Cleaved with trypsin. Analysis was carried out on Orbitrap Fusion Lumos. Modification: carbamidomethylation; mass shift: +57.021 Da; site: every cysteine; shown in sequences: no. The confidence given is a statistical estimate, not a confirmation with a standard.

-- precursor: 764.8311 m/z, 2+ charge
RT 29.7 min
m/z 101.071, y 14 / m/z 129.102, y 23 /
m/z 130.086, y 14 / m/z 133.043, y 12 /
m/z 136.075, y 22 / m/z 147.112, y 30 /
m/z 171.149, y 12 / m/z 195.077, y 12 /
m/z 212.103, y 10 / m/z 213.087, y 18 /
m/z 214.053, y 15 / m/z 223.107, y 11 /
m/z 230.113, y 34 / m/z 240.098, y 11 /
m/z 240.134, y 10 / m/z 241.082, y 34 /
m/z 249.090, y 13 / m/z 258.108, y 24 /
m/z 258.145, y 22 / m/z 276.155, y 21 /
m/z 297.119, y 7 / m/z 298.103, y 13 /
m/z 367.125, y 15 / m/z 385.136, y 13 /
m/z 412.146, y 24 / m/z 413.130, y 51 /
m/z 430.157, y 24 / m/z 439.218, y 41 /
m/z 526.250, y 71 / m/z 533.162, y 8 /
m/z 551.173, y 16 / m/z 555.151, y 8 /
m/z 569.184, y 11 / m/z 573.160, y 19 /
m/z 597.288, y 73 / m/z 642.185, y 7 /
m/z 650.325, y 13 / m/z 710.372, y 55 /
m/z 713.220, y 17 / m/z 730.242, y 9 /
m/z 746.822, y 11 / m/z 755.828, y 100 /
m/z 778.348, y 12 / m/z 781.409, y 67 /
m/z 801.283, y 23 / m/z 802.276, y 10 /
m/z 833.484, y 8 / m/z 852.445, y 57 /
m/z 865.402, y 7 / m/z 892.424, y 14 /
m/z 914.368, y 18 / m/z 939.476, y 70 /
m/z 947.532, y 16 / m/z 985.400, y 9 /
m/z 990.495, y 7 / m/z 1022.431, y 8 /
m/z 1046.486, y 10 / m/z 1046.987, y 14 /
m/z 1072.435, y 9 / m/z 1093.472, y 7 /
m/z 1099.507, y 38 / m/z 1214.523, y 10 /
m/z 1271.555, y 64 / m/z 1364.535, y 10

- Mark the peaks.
  147.112 y1 | 276.155 y2 | 439.218 y3 | 526.250 y4 | 597.288 y5 | 710.372 y6 | 781.409 y7 | 852.445 y8 | 939.476 y9 | 1099.507 y10 | 1271.555 y12 | 258.108 b2 | 430.157 b4 | 129.102 y1-H2O | 130.086 y1-NH3 | 258.145 y2-H2O | 240.098 b2-H2O | 241.082 b2-NH3 | 297.119 b3-H2O | 298.103 b3-NH3 | 412.146 b4-H2O | 413.130 b4-NH3 | 573.160 b5-NH3 | 730.242 b7-H2O | 801.283 b8-H2O | 914.368 b9-H2O | 985.400 b10-H2O | 1072.435 b11-H2O | 1364.535 b13-H2O | 101.071 a1 | 230.113 a2 | 755.828 precursor-H2O++ | 133.043 immonium C(cam) | 136.075 immonium Y

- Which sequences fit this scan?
  QEGDCSAALASYEK (0.99)